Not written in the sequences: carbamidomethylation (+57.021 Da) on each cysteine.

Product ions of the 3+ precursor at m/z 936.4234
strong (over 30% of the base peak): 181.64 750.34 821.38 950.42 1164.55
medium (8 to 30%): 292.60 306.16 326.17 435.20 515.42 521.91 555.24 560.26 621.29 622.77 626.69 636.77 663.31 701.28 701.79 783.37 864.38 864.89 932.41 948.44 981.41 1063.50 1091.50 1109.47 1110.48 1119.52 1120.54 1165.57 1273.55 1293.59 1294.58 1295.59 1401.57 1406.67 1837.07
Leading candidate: no confident match
Neutral mass: 2806.248 Da

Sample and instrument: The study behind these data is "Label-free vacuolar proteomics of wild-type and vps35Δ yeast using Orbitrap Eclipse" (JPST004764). Taxonomy: Saccharomyces cerevisiae. Recorded for this sample: strain: BY4741; material: isolated vacuoles; genotype: vps35 deletion; time: stationary phase. Digest: trypsin. Fragmentation was carried out by HCD, with Orbitrap Eclipse as the instrument.